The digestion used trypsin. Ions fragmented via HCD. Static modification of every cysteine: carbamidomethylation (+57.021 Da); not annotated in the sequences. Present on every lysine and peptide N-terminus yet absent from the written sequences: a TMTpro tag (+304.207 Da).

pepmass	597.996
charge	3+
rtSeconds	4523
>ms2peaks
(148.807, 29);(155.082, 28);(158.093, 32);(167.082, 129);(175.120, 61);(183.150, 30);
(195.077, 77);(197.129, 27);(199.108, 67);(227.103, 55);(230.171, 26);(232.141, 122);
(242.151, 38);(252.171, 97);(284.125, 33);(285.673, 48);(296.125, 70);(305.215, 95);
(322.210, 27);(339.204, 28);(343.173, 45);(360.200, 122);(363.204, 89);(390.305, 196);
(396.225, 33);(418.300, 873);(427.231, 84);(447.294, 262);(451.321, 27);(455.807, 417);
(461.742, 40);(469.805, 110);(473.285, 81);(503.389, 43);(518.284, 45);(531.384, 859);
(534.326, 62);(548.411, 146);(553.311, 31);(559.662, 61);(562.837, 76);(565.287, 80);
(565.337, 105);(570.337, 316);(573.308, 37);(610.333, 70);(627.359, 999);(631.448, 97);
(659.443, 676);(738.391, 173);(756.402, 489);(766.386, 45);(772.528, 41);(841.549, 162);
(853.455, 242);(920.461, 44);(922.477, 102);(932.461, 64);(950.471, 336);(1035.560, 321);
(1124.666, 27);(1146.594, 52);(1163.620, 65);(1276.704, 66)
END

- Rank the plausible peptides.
  ILQIS(+79.97)PEGPLQGR, 0.99

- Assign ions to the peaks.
  y(1) 175.120; y(2) 232.141; y(3) 360.200; y(4) 473.285; y(5) 570.337; y(5)^2 285.673; y(6) 627.359; y(7) 756.402; y(8) 853.455; y(8)^2 427.231; b(1) 418.300; b(2) 531.384; b(3) 659.443; b(4) 772.528; y(1)-NH3 158.093; y(3)-NH3 343.173; y(5)-NH3 553.311; y(6)-NH3 610.333; y(7)-H2O 738.391; y(9)-H3PO4 922.477; y(9)-H3PO4^2 461.742; y(10)-H3PO4 1035.560; y(10)-H3PO4^2 518.284; y(11)-H3PO4 1163.620; y(12)-H3PO4 1276.704; b(5)-H3PO4 841.549; b(8)-H3PO4 1124.666; a(1) 390.305; a(2) 503.389; a(3) 631.448; prec-H3PO4^3 565.337; internal-GP 155.082; internal-PE-CO 199.108; internal-PE 227.103; internal-LQ 242.151; internal-PEG 284.125; internal-PLQ 339.204; internal-GPLQ 396.225; cleaved tag 305.215

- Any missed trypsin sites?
  No, none.

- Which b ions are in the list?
  b1, b2, b3 and b4.

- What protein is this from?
  Dedicator of cytokinesis protein 10 (Dock10, Q8BZN6), residues 288 to 300.

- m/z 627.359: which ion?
  mz=627.359; ion=y(6); description=the last 6 residues (GPLQGR), charge 1+